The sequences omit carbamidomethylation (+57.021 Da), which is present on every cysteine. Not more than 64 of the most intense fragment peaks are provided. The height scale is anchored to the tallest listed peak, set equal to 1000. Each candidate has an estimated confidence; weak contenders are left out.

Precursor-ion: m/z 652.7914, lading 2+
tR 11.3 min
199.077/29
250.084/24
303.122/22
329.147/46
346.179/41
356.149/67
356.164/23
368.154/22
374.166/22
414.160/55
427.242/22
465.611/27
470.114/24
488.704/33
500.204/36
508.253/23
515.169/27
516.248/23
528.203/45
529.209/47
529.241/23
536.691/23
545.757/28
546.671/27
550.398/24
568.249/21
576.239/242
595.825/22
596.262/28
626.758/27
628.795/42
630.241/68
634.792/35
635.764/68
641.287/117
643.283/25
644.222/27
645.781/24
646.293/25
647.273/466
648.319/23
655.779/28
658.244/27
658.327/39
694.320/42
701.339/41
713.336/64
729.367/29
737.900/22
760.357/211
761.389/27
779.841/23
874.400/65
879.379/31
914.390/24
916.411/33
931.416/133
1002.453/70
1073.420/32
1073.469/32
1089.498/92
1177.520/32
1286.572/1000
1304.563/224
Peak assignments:
  346.179 y3 +NGR
  576.239 y5 +N[+0.9840]D
  647.273 y6 +A
  760.357 y7 +L
  874.400 y8 +N
  931.416 y9 +G
  1002.453 y10 +A
  1089.498 y11 +S
  374.166 b4
  658.327 b7 +GNL
  729.367 b8 +A
  1073.469 b11 +N[+0.9840]DN
  630.241 y6-NH3
  914.390 y9-NH3
  356.149 b4-H2O
  414.160 b5-NH3
  528.203 b6-NH3
  641.287 b7-NH3
Assignment: QSSAGNLAN[+0.9840]DNGR (prob. 60%); QSSAGNLANDN[+0.9840]GR (prob. 25%)
These differ only in where the modification sits.
Source protein: TonB dependent receptor (CCNA_03615, A0A0H3CDK2)

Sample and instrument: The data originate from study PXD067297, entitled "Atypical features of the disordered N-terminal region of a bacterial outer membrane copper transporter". Organism: Caulobacter vibrioides NA1000. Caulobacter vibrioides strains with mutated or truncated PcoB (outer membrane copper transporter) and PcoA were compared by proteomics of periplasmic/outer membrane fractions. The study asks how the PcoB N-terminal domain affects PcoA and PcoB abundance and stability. Conditions of this sample: strain: NA1000; medium: PYE. Protein digestion was performed with trypsin. The peptides were measured on timsTOF Pro.